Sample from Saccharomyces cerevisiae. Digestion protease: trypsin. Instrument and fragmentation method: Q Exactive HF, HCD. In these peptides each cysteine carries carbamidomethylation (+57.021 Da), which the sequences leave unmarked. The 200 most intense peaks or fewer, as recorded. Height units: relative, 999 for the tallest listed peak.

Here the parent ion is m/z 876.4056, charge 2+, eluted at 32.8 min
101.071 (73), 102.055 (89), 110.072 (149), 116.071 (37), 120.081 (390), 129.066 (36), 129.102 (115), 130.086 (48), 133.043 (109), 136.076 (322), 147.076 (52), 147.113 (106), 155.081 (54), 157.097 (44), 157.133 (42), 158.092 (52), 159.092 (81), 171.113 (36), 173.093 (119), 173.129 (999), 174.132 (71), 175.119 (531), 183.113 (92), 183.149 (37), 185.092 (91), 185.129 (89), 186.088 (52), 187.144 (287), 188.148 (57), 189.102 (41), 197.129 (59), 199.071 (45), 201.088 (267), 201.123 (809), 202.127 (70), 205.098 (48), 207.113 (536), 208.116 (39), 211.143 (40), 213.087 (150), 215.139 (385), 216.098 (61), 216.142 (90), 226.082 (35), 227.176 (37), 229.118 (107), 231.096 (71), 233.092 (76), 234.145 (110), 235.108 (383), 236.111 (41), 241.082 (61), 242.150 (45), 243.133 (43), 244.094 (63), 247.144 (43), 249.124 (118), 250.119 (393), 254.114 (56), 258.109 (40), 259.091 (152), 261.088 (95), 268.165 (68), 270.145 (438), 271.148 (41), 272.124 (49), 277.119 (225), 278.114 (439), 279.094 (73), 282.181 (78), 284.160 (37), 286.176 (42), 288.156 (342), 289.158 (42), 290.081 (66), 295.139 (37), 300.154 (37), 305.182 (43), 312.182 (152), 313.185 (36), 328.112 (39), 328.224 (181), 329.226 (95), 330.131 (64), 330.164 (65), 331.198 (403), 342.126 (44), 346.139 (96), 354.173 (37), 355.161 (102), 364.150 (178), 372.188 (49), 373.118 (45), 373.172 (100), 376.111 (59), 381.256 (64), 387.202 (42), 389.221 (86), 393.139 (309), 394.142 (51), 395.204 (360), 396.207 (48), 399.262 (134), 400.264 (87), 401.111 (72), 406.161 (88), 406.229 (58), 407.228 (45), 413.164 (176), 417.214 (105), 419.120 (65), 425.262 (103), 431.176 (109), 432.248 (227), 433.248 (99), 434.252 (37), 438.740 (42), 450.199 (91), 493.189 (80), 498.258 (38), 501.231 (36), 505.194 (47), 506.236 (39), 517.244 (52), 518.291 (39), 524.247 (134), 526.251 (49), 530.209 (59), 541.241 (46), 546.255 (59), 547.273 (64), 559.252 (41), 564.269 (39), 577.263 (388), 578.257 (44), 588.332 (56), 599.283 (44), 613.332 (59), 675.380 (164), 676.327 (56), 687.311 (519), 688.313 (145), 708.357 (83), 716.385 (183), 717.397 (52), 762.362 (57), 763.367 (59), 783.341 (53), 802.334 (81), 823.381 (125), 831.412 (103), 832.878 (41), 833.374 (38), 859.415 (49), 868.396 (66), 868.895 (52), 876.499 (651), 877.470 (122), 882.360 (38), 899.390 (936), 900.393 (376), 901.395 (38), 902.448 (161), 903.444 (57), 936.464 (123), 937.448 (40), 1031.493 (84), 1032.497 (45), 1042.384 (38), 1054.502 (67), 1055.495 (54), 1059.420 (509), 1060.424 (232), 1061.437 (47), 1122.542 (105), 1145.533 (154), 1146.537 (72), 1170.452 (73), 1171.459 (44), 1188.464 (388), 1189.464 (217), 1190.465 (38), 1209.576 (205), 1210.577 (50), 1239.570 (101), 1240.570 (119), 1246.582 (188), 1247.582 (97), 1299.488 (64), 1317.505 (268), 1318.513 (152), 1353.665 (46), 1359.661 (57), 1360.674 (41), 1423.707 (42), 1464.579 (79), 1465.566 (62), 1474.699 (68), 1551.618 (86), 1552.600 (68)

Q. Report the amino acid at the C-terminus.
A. Arginine, written R.

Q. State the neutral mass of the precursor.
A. Result 1750.797 Da; calc: (m/z − 1.00728) × 2.

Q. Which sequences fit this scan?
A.
  NYDLTNEADQYLHR (99%)

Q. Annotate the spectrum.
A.
ion	m/z
imm Q	101.07
imm E	102.06
imm H	110.07
imm Y	136.08
y1-NH3	158.09
y1	175.12
a2	250.12
b2-NH3	261.09
b2	278.11
y2	312.18
y2 isotope	313.19
b3-NH3	376.11
b3	393.14
b3 isotope	394.14
y3	425.26
y9-H2O++	564.27
y4	588.33
y5	716.39
y6	831.41
y7	902.45
y7 isotope	903.44
y8	1031.49
y8 isotope	1032.50
y9	1145.53
y9 isotope	1146.54
y10	1246.58
y10 isotope	1247.58
y11	1359.66
y11 isotope	1360.67
y12	1474.70

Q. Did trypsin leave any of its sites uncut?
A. Missed sites: 0.

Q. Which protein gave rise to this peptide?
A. ATP-dependent RNA helicase SUB2 (SUB2, Q07478), residues 380 to 393.

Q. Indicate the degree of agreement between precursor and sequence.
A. Calculated m/z 876.4028 implies an error of +3.2 ppm.

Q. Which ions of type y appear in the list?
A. y1, y2, y3, y4, y5, y6, y7, y8, y9, y10, y11 and y12.